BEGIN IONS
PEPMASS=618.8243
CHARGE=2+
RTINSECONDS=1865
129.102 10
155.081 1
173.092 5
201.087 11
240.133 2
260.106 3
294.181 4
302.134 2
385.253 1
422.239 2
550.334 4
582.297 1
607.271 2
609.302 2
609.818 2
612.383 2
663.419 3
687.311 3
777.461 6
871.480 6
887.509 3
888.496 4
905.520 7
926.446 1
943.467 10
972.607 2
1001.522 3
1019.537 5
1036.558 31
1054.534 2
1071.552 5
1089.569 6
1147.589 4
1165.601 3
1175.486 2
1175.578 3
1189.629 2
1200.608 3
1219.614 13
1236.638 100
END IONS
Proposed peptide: AEMQNLKQKF
Probability correct: 0.99
Modifications: none | Elemental formula: C54H89N15O16S | Monoisotopic mass: 1235.6332 Da | Source protein: Hyaluronan mediated motility receptor (HMMR, O75330) | Protein positions: 316-325 | Observed mass: 1235.634 Da
Matched peaks: 294.181: y2 | 422.239: y3 | 550.334: y4 | 663.419: y5 | 777.461: y6 | 905.520: y7 | 1036.558: y8 | 1165.601: y9 | 201.087: b2 | 687.311: b6 | 943.467: b8 | 1071.552: b9 | 888.496: y7-NH3 | 1019.537: y8-NH3 | 1147.589: y9-H2O | 926.446: b8-NH3 | 1054.534: b9-NH3 | 173.092: a2 | 609.818: precursor-H2O²⁺ | 1236.638: precursor | 260.106: int MQ | 385.253: int KQK

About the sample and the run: organism=Homo sapiens. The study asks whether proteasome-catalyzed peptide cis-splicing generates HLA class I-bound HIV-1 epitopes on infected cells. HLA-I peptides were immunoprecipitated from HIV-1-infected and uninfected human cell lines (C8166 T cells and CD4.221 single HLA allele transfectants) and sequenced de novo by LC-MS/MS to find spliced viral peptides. Sample conditions: strain: C8166; material: T cell line cells; treatment: uninfected; extract: HLA class I-bound peptides (W6/32 immunoprecipitation). Note that the peptides were measured with no protease digestion. The data come from Orbitrap Fusion Lumos.